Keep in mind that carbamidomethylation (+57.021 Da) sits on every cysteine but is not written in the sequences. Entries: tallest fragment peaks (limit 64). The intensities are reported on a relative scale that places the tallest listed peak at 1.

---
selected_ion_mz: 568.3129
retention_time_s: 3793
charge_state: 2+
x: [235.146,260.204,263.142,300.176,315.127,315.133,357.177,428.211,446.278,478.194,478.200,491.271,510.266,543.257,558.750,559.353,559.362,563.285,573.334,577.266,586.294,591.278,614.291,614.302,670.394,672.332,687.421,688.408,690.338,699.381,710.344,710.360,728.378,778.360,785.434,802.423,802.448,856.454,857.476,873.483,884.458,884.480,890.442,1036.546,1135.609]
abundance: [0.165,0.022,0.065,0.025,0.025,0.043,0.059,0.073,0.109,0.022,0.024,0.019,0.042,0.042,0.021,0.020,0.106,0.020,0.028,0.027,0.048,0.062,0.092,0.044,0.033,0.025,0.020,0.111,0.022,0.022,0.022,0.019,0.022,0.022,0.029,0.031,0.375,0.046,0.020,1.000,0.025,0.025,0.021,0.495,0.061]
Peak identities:
m/z 446.278: y3 +WLK
m/z 559.362: y4 +I
m/z 688.408: y5 +E
m/z 802.448: y6 +N
m/z 873.483: y7 +A
m/z 1036.546: y8 +Y
m/z 263.142: b2 +VY
m/z 577.266: b5 +ANE
m/z 690.338: b6 +I
m/z 670.394: y5-H2O
m/z 785.434: y6-NH3
m/z 856.454: y7-NH3
m/z 510.266: y8-NH3++
m/z 672.332: b6-H2O
m/z 235.146: a2
m/z 315.133: ANE internal
m/z 357.177: NEI internal
m/z 478.194: YANE internal
m/z 543.257: NEIW internal
Proposed peptide: VYANEIWLK
Confidence in the match: 99%
Modifications: none
Chemical formula: C55H82N12O14
Monoisotopic mass: 1134.6073 Da
Precursor error: +3.4 ppm
Intensity explained: 77%
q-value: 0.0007
Source protein: Uncharacterized protein (A0A6M4B9K2)
Position in protein: 348-356
Precursor neutral mass: 1134.611 Da
Peptide ends: one end was not made by the enzyme

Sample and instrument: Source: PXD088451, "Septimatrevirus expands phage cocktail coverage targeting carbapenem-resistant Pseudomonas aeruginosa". The digesting enzyme was trypsin. Measured on timsTOF HT.